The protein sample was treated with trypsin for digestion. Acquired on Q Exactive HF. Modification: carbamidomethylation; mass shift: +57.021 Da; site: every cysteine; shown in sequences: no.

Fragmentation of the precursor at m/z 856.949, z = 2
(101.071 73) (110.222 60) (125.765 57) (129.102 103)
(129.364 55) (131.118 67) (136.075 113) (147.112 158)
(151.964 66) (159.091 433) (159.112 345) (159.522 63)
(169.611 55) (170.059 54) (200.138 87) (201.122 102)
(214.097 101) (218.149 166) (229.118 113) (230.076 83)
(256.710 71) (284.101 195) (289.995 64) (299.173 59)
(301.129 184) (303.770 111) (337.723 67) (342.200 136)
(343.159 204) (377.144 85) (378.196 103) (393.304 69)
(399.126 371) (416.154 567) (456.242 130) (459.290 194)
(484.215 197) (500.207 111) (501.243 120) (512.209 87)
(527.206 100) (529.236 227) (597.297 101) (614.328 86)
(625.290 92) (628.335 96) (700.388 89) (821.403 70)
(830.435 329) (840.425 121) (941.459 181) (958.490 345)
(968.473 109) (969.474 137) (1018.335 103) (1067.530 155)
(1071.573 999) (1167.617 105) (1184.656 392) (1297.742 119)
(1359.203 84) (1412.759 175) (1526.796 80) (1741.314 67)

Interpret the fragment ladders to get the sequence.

The precursor at m/z 856.949, charge 2+, has a neutral mass of 1711.883 Da.

We read the y series from the C-terminus, starting from water plus a proton (19.018):
y1 147.112: +128.094 = K
y2 218.149: +71.037 = A
y4 459.290: +241.141 = maybe L/I + Q; order not shown
y? 830.435: +371.145 = an open gap
y? 958.490: +128.055 = Q
y? 1071.573: +113.083 = L/I
y? 1184.656: +113.083 = L/I
y? 1297.742: +113.086 = L/I
y? 1412.759: +115.017 = D
y? 1526.796: +114.037 = N
Going from the last y ion to the whole peptide (MH+): 186.09 = W

b-ion series, N-terminus onward, starting at 1.007 (a proton):
b2 301.129: +300.122 = maybe H + Y, or N + W; order not shown
b3 416.154: +115.025 = D
b4 529.236: +113.082 = L/I

So far the sequence reads WNDLLLQ[371.145][241.141]AK, with masses in place of the unread parts. Any L could be I.

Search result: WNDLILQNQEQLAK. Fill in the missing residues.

The gap of 371.145 is NQE, calculated 371.144.
The gap of 241.141 is QL, calculated 241.143.
Its calculated mass is 1711.889 Da, and the precursor gives 1711.883.

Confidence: secure, 99%
Identified fragments:
  101.071 immonium Q
  129.102 y1-H2O
  147.112 y1
  159.091 immonium W
  200.138 y2-H2O
  201.122 y2-NH3
  218.149 y2
  229.118 int. DL
  230.076 int. ND
  284.101 b2-NH3
  301.129 b2
  342.200 int. DLI
  343.159 int. NDL
  399.126 b3-NH3
  416.154 b3
  456.242 int. NDLI
  459.290 y4
  500.207 int. QNQE
  501.243 a4
  512.209 b4-NH3
  529.236 b4
  625.290 b5-NH3
  830.435 y7
  941.459 y8-NH3
  958.490 y8
  1071.573 y9
  1184.656 y10
  1297.742 y11
  1412.759 y12
  1526.796 y13